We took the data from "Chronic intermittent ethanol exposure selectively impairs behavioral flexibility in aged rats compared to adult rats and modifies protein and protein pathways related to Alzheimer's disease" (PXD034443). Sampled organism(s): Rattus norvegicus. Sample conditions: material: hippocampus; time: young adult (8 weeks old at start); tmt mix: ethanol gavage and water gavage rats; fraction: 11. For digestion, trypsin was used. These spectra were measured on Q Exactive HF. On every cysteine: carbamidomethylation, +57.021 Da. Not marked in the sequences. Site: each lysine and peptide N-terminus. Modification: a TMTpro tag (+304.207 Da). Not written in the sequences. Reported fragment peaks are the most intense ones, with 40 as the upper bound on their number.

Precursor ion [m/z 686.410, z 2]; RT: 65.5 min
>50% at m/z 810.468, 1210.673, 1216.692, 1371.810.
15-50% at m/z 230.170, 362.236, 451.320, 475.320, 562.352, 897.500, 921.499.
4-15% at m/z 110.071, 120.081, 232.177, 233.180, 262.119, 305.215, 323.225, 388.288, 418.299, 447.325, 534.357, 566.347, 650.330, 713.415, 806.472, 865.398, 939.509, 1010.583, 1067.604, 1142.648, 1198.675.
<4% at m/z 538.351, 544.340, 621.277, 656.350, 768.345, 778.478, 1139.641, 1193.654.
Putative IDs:
#1 GLSPFDK (confidence 99%)
Calculated mass: 1370.8055 Da
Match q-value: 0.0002
Peaks accounted for: y1 (451.32), y2 (566.35), y3 (713.42), y4 (810.47), y5 (897.50), y6 (1010.58), b1 (362.24), b2 (475.32), b3 (562.35), b5 (806.47), b6 (921.50), b3-H2O (544.34), a2 (447.33), a3 (534.36), a5 (778.48), p (1371.81), imm(F) (120.08), tag ion (305.22)